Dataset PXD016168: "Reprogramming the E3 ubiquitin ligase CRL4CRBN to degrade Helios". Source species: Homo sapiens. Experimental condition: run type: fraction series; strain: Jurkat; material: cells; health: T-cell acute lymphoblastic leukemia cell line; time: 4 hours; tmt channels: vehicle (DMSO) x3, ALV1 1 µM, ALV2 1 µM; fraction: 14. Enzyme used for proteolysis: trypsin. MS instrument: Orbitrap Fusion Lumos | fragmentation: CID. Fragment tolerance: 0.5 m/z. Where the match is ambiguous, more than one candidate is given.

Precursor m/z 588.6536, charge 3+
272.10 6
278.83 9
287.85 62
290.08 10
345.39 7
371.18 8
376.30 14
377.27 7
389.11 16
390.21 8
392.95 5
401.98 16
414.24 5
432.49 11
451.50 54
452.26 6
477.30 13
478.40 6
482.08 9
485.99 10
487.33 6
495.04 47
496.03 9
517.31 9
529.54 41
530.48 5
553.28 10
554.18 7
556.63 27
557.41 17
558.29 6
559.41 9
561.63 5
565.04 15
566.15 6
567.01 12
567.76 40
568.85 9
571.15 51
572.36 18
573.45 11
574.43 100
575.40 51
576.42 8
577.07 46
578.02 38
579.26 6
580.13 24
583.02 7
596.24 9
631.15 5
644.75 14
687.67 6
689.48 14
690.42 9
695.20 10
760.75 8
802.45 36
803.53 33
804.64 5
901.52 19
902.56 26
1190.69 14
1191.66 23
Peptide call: (+229.16)-EENTVVSSDPTK(+229.16) (prob. 99%)
Modifications: a TMT 6/10/11-plex tag on the N-terminus and a TMT 6/10/11-plex tag on K12; Formula: C69[13C]8H128N16[15N]2O28; Calculated monoisotopic mass: 1762.9355 Da; Mass error: +2.0 ppm; Explained intensity: 48%; Backbone bonds with an ion: 7 of 11; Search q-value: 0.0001; Organism: Homo sapiens
Peak identities:
287.85 y3++
345.39 y4++
376.30 y1
401.98 b5++
432.49 y6++
451.50 b6++
477.30 y2
482.08 y7++
485.99 b7-H2O++
495.04 b7++
529.54 b8-H2O++
574.43 y3
575.40 y3 13C
583.02 precursor-H2O+++
596.24 b9++
644.75 b10++
689.48 y4
690.42 y4 13C
802.45 b5
901.52 b6
1190.69 b9